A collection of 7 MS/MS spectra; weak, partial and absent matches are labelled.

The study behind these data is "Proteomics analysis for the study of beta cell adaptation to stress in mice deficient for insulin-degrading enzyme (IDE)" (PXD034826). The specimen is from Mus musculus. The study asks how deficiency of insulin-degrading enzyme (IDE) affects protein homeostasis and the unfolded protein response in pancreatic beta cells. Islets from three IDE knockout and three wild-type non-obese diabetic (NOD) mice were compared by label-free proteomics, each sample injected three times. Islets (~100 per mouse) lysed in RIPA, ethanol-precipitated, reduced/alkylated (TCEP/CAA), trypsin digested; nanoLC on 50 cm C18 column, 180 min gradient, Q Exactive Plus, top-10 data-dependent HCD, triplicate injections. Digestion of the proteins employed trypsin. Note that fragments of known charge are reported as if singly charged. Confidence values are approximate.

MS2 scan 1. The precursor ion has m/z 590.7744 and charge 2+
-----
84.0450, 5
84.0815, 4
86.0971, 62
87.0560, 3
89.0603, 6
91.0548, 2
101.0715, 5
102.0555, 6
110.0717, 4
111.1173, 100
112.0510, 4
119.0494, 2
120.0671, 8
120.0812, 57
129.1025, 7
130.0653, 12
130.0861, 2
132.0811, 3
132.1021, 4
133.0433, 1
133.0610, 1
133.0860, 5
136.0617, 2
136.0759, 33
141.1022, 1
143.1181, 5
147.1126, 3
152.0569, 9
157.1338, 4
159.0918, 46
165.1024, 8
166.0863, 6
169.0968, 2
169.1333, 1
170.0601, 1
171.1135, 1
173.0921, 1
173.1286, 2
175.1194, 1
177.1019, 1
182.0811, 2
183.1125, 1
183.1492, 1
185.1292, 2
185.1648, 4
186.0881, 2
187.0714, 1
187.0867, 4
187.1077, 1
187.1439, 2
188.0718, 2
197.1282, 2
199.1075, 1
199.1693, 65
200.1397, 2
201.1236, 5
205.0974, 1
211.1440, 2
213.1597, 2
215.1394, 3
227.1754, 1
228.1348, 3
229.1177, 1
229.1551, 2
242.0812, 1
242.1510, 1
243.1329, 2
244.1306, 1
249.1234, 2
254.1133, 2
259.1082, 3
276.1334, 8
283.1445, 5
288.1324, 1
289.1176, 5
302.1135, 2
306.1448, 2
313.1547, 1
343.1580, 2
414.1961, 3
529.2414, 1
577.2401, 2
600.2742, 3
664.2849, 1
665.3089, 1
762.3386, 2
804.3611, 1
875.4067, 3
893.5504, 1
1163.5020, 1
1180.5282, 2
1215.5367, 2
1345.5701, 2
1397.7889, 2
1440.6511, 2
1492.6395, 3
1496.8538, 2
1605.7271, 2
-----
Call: FQWDLNAWT
Certainty: 55%
Runners-up: another sequence or form (confidence 45%)
Measured neutral mass: 1179.534 Da
What each peak is:
m/z 120.0671: y1
m/z 306.1448: y2
m/z 276.1334: b2
m/z 577.2401: b4
m/z 804.3611: b6
m/z 875.4067: b7
m/z 102.0555: y1-H2O
m/z 288.1324: y2-H2O
m/z 259.1082: b2-NH3
m/z 414.1961: internal-DLNA
m/z 529.2414: internal-WDLN
m/z 84.0450: immonium Q-NH3
m/z 86.0971: immonium L/I
m/z 87.0560: immonium N
m/z 101.0715: immonium Q
m/z 120.0812: immonium F
m/z 159.0918: immonium W

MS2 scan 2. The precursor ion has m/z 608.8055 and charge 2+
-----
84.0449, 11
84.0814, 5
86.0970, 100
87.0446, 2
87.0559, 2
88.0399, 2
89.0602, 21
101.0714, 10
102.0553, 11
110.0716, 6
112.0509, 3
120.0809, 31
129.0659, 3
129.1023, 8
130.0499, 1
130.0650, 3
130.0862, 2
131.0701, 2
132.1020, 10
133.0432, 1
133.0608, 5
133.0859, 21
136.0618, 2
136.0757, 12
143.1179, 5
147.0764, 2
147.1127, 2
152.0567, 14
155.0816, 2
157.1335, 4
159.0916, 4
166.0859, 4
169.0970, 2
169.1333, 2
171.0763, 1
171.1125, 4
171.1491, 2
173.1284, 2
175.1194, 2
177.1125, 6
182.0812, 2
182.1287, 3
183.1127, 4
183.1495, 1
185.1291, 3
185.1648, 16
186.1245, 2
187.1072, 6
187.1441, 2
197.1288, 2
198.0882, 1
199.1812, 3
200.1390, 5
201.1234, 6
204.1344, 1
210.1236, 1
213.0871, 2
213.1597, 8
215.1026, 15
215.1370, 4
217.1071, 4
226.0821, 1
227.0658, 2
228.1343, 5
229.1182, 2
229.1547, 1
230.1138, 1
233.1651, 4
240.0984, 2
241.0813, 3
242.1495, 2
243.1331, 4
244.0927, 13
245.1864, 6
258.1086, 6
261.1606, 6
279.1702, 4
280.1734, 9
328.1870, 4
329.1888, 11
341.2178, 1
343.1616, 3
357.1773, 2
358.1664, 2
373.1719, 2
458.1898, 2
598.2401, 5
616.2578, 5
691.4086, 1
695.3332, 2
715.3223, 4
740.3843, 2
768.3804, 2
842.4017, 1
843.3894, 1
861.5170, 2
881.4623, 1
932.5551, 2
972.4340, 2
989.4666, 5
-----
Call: DQVDSAVQELL
Certainty: 90%
Matched intensity: 33%
Bonds covered: 8 of 10
Measured neutral mass: 1215.596 Da
Peptide ends: one end was not made by the enzyme
What each peak is:
m/z 132.1020: y1
m/z 245.1864: y2
m/z 244.0927: b2
m/z 343.1616: b3
m/z 458.1898: b4
m/z 616.2578: b6
m/z 715.3223: b7
m/z 843.3894: b8
m/z 972.4340: b9
m/z 226.0821: b2-H2O
m/z 227.0658: b2-NH3
m/z 88.0399: a1
m/z 357.1773: internal-VQE
m/z 373.1719: internal-VDSA
m/z 84.0449: immonium E-H2O
m/z 86.0970: immonium L/I
m/z 101.0714: immonium Q
m/z 102.0553: immonium E

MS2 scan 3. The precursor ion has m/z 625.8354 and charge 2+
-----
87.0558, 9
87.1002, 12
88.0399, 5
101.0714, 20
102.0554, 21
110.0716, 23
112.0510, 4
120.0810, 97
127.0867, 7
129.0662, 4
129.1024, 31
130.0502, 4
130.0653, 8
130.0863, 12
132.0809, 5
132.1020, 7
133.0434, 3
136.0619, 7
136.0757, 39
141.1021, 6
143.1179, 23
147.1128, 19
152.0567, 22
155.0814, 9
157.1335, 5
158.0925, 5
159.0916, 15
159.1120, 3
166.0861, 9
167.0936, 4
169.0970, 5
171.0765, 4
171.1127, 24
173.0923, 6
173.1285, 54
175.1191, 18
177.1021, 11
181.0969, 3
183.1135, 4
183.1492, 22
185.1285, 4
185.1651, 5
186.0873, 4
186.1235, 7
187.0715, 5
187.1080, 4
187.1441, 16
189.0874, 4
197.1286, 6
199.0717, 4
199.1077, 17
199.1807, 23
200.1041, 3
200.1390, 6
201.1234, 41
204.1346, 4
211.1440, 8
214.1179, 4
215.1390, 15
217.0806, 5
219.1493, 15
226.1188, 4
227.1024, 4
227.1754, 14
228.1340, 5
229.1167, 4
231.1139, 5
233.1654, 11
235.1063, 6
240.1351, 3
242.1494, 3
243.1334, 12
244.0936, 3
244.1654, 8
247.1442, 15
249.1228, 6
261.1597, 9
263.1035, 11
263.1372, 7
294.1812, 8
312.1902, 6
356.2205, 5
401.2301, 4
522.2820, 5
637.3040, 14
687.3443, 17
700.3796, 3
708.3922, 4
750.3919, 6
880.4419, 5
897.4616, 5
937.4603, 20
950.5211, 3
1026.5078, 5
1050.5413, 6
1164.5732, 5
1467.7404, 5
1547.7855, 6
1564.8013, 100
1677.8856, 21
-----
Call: SLLGGDSVDIFK
Certainty: 95%
Matched intensity: 27%
Bonds covered: 6 of 11
Measured neutral mass: 1249.656 Da
Peptide ends: one end was not made by the enzyme
What each peak is:
m/z 147.1128: y1
m/z 294.1812: y2
m/z 708.3922: y6
m/z 880.4419: y8
m/z 937.4603: y9
m/z 1050.5413: y10
m/z 201.1234: b2
m/z 129.1024: y1-H2O
m/z 130.0863: y1-NH3
m/z 183.1135: b2-H2O
m/z 173.1285: a2
m/z 228.1340: internal-LGG
m/z 88.0399: immonium D
m/z 120.0810: immonium F

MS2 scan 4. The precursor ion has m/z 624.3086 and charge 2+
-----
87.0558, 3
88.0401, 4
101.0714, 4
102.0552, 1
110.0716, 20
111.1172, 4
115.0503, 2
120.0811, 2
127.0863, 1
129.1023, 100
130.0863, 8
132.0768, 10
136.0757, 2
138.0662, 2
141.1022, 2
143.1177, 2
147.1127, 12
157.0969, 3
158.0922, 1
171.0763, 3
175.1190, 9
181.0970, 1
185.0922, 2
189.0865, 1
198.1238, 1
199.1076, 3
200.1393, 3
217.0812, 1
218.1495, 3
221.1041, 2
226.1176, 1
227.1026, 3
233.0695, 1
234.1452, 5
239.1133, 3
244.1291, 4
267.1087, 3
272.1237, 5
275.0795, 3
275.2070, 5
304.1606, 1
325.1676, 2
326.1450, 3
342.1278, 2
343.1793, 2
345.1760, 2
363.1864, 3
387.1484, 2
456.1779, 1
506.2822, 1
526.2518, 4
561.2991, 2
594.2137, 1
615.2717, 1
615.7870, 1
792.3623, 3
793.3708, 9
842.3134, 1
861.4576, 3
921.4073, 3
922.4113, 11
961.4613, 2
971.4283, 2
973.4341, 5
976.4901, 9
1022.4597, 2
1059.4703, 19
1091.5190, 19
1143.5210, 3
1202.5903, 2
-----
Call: [Carbamidomethyl]-VDDNEETIKK
Certainty: 85%
Runners-up: another sequence or form (confidence 15%)
Matched intensity: 48%
Bonds covered: 5 of 9
Measured neutral mass: 1246.603 Da
What each peak is:
m/z 147.1127: y1
m/z 275.2070: y2
m/z 861.4576: y7
m/z 976.4901: y8
m/z 1091.5190: y9
m/z 157.0969: b1
m/z 272.1237: b2
m/z 387.1484: b3
m/z 130.0863: y1-NH3
m/z 842.3134: b7-H2O
m/z 129.1023: a1
m/z 244.1291: a2
m/z 87.0558: immonium N
m/z 88.0401: immonium D
m/z 102.0552: immonium E

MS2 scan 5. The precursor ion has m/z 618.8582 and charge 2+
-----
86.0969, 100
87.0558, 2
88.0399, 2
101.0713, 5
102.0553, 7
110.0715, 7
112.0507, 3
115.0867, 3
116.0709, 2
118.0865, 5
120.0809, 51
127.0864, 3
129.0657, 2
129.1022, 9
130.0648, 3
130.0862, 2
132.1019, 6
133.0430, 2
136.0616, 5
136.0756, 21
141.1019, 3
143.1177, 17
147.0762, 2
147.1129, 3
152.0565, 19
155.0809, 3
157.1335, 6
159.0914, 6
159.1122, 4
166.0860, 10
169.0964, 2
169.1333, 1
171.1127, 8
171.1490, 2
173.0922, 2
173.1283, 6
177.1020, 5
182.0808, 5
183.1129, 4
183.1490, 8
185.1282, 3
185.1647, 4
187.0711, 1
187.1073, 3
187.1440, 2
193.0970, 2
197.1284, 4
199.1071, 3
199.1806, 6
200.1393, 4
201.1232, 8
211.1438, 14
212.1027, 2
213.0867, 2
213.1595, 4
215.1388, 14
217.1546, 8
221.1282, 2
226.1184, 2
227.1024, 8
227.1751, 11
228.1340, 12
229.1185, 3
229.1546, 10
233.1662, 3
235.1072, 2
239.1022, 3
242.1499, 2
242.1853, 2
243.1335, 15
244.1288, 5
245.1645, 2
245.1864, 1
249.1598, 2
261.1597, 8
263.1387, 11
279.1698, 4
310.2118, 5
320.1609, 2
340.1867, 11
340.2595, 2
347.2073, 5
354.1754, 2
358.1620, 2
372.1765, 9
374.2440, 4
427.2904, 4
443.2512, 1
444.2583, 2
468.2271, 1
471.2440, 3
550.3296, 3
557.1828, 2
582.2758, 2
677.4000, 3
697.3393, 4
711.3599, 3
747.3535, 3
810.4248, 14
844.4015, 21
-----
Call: IEEVPELPLVV
Certainty: 80%
Runners-up: another sequence or form (confidence 20%)
Measured neutral mass: 1235.702 Da
What each peak is:
m/z 118.0865: y1
m/z 217.1546: y2
m/z 427.2904: y4
m/z 243.1335: b2
m/z 372.1765: b3
m/z 471.2440: b4
m/z 697.3393: b6
m/z 810.4248: b7
m/z 215.1388: a2
m/z 443.2512: a4
m/z 310.2118: internal-PLV
m/z 340.1867: internal-PEL
m/z 358.1620: internal-EEV
m/z 86.0969: immonium L/I
m/z 102.0553: immonium E

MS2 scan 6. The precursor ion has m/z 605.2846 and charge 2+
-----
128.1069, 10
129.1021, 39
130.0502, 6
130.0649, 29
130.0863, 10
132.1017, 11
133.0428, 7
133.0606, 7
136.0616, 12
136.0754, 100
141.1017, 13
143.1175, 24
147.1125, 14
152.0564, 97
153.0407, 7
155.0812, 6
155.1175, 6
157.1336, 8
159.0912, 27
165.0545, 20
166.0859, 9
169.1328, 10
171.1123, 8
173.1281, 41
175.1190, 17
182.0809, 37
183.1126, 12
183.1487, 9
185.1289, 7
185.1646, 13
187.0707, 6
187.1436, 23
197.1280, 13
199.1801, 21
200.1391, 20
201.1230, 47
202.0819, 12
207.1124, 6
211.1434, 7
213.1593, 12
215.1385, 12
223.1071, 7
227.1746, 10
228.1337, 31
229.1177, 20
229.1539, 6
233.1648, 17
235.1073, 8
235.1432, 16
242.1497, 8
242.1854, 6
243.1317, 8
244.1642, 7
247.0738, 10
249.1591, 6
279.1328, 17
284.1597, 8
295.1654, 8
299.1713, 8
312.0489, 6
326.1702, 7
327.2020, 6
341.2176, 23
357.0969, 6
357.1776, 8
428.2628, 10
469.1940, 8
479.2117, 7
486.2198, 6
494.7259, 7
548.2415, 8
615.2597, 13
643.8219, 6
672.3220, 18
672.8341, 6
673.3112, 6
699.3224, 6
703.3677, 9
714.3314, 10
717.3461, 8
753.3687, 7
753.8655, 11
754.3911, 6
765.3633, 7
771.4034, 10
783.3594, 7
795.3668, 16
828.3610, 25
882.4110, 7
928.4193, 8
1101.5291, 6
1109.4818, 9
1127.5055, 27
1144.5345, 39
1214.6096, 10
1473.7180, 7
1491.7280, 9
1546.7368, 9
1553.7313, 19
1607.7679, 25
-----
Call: DLQEEVSNLY
Certainty: 95%
Matched intensity: 19%
Bonds covered: 7 of 9
Measured neutral mass: 1208.555 Da
Peptide ends: one end was not made by the enzyme
What each peak is:
m/z 182.0809: y1
m/z 295.1654: y2
m/z 229.1177: b2
m/z 357.1776: b3
m/z 486.2198: b4
m/z 615.2597: b5
m/z 714.3314: b6
m/z 479.2117: y4-NH3
m/z 469.1940: b4-NH3
m/z 783.3594: b7-H2O
m/z 201.1230: a2
m/z 136.0754: immonium Y

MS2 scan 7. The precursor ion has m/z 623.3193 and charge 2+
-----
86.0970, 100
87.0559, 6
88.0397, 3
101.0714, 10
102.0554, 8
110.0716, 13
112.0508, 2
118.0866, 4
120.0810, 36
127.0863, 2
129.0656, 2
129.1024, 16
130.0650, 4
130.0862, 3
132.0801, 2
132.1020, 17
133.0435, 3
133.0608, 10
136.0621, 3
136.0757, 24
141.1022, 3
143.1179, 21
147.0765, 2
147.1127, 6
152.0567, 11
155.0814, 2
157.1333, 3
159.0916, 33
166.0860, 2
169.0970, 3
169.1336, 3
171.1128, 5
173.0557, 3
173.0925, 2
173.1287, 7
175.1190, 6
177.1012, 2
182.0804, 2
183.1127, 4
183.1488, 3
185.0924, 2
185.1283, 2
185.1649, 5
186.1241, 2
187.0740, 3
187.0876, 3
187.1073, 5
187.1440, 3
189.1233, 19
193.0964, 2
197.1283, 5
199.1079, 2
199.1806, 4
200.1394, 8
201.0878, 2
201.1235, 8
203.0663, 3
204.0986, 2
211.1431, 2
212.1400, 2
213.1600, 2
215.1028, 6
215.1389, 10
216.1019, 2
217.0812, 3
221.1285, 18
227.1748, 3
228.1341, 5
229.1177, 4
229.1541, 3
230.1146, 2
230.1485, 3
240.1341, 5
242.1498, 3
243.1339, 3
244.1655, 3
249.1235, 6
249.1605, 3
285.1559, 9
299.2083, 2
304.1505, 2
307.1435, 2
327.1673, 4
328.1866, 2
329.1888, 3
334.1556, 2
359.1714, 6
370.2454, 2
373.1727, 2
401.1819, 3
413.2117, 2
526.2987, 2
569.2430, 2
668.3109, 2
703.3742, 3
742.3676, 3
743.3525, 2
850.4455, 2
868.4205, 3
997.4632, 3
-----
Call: IGNLQTDLSDGL
Certainty: 80%
Runners-up: another sequence or form (confidence 20%)
Measured neutral mass: 1244.624 Da
What each peak is:
m/z 132.1020: y1
m/z 189.1233: y2
m/z 304.1505: y3
m/z 171.1128: b2
m/z 285.1559: b3
m/z 526.2987: b5
m/z 742.3676: b7
m/z 373.1727: y4-H2O
m/z 143.1179: a2
m/z 413.2117: internal-GNLQ
m/z 86.0970: immonium L/I
m/z 87.0559: immonium N
m/z 88.0397: immonium D
m/z 101.0714: immonium Q